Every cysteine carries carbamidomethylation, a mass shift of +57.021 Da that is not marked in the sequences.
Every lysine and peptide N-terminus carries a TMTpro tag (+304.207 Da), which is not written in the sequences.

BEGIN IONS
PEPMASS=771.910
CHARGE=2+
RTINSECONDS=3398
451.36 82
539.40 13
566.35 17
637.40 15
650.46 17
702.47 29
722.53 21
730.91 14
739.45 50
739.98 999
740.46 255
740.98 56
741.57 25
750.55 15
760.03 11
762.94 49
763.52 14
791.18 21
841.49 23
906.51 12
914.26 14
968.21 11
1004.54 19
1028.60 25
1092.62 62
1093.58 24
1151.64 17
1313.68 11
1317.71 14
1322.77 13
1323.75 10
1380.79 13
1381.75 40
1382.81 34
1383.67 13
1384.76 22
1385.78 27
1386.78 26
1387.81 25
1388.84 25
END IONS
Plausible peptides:
#1 SFYGM[Oxidation]ADK (highly likely, 90%)
Modified residues: oxidation on M5
Theoretical neutral mass: 1541.8045 Da
Matched intensity: 15%
Bond coverage: 5 of 7
Order taken from the database: S1-F2, G4-M5
Annotated peaks:
| m/z | ion |
|---|---|
| 451.36 | y1 |
| 566.35 | y2 |
| 637.40 | y3 |
| 841.49 | y5 |
| 539.40 | b2 |
| 702.47 | b3 |
| 906.51 | b5 |
| 1092.62 | b7 |
| 762.94 | p-H2O++ |
| 1093.58 | b7 M+1 |

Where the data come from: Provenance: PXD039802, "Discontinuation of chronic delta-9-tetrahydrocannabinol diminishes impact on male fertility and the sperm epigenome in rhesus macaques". The analysed material came from Macaca mulatta. Adult male rhesus macaques consumed daily THC edibles with stepwise dose increases, then stopped THC; each animal served as its own control. Seminal fluid was sampled before THC, at moderate and heavy THC doses, and after discontinuation, and compared by TMT quantitative proteomics. Sample conditions: run type: fraction series; material: seminal fluid; mixed conditions: pre-THC, moderate THC, heavy THC and post-discontinuation samples plus pooled reference. The proteins had been digested by trypsin. Analysis was carried out on Orbitrap Fusion. Low-resolution MS/MS; allow 0.5 m/z on fragment masses.